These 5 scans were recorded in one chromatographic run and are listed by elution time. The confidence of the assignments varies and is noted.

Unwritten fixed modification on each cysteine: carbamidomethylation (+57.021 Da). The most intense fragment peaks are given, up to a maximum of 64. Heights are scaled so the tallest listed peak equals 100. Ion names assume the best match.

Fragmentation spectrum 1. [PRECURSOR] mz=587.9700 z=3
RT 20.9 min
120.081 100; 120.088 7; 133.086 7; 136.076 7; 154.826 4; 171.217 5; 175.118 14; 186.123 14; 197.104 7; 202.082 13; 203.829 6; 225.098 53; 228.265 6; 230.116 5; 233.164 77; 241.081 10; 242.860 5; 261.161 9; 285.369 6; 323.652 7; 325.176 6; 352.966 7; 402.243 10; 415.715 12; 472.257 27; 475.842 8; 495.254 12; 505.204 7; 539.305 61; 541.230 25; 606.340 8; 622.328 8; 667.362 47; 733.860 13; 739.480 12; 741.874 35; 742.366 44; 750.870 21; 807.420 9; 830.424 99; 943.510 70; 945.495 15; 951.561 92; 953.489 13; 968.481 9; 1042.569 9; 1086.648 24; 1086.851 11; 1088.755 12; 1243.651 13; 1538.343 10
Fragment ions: y1 at 175.118, y3 at 402.243, y4 at 539.305, y5 at 667.362, y6 at 830.424, y6(2+) at 415.715, y7 at 943.510, y7(2+) at 472.257, y8 at 1042.569, y10 at 1243.651, y10(2+) at 622.328, y12(2+) at 750.870, y13(2+) at 807.420, b2 at 261.161, y12-H2O(2+) at 741.874, y12-NH3(2+) at 742.366, a2 at 233.164, int(SN) at 202.082, immonium F at 120.081, immonium Y at 136.076
Best hit: FLQESNVLYQHNLR picked at isotope +1 - highly likely, 85%

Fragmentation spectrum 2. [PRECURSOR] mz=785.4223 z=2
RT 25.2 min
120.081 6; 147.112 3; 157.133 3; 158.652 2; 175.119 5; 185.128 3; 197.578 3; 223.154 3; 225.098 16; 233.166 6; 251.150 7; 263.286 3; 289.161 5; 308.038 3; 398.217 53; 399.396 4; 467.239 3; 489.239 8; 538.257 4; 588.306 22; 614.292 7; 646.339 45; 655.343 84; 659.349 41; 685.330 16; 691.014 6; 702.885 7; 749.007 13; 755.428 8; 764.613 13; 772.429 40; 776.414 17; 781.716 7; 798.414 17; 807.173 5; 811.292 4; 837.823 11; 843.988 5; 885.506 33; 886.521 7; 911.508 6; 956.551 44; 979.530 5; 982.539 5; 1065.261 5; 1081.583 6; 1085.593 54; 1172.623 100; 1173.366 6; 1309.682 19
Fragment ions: y1 at 175.119, y2 at 289.161, y4 at 489.239, y5 at 588.306, y6 at 659.349, y7 at 772.429, y8 at 885.506, y9 at 956.551, y10 at 1085.593, y11 at 1172.623, y12 at 1309.682, y12(2+) at 655.343, b3 at 398.217, b5 at 614.292, b6 at 685.330, b7 at 798.414, b8 at 911.508, b9 at 982.539, b10 at 1081.583, y12-H2O(2+) at 646.339, y13-H2O(2+) at 702.885, b4-H2O at 467.239, a2 at 233.166, parent-H2O(2+) at 776.414, int(AL-CO) at 157.133, int(AL) at 185.128, int(LH-CO) at 223.154, int(HS) at 225.098, int(LH) at 251.150, immonium F at 120.081
Best hit: FLHSEALLAVAQ[+0.9840]NR - highly likely, 95%

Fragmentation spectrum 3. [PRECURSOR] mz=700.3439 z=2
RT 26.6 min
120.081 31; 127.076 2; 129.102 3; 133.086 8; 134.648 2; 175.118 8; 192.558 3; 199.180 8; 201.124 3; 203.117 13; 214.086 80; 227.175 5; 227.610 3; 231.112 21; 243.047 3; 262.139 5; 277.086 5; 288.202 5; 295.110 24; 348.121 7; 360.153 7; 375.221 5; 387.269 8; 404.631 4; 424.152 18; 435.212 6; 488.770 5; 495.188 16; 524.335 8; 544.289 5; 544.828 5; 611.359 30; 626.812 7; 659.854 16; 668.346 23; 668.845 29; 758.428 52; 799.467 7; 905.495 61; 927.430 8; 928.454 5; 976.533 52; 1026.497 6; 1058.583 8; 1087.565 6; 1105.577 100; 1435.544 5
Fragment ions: y1 at 175.118, y2 at 288.202, y3 at 387.269, y5 at 611.359, y6 at 758.428, y7 at 905.495, y8 at 976.533, y8(2+) at 488.770, y9 at 1105.577, y10(2+) at 626.812, b2 at 295.110, b3 at 424.152, b4 at 495.188, y9-H2O at 1087.565, y9-H2O(2+) at 544.289, b2-CH4SO at 231.112, b3-CH4SO at 360.153, parent-CH4SO(2+) at 668.346, int(M[+15.9949]E) at 277.086, int(M[+15.9949]EA) at 348.121, immonium F at 120.081, parent-CH4SO(2+) isotope at 668.845
Best hit: FM[+15.9949]EAFFSHVLR - almost certain, 99%

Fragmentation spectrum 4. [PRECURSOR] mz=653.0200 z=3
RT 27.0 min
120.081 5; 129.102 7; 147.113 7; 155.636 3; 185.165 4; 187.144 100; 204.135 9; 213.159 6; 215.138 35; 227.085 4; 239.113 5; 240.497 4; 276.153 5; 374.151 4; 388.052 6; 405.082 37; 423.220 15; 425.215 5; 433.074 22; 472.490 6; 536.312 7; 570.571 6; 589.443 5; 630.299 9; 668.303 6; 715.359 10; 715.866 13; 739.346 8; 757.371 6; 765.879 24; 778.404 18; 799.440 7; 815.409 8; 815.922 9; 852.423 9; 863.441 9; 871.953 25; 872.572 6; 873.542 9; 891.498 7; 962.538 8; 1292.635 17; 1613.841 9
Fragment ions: y1 at 147.113, y2 at 276.153, y3 at 423.220, y4 at 536.312, y6 at 778.404, y7 at 891.498, y8 at 962.538, y11 at 1292.635, y12(2+) at 715.359, y13(2+) at 765.879, y14(2+) at 815.409, y15(2+) at 871.953, b2 at 215.138, y1-H2O at 129.102, y13-NH3(2+) at 757.371, y15-NH3(2+) at 863.441, a2 at 187.144, int(IV-CO) at 185.165, int(IV) at 213.159, int(TH) at 239.113, int(VTHS) at 425.215, immonium F at 120.081, y12(2+) isotope at 715.866
Best hit: TLIVTHSN[+0.9840]QALNQLFEK - about even, 60%; alternatively TLIVTHSNQ[+0.9840]ALNQLFEK - about even, 40%
Positional isomers that this scan does not fully resolve.

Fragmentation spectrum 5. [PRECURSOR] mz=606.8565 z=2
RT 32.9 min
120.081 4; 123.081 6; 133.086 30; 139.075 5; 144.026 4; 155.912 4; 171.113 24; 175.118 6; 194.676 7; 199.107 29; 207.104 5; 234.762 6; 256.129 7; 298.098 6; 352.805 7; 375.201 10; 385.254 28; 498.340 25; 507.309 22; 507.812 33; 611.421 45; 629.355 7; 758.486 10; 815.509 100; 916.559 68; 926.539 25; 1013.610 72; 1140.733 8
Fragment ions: y1 at 175.118, y3 at 385.254, y4 at 498.340, y5 at 611.421, y6 at 758.486, y7 at 815.509, y8 at 916.559, y9 at 1013.610, y9(2+) at 507.309, int(PT-CO) at 171.113, int(PT) at 199.107, int(PTG) at 256.129, immonium F at 120.081
Best hit: [+43.0058]-GVPTGFILPIR - almost certain, 99%

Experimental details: Derived from Homo sapiens. Recorded for this sample: run type: fraction series; strain: HEK293; material: cells; fraction: 18. Digestion was done with trypsin. Fragmentation mode: HCD.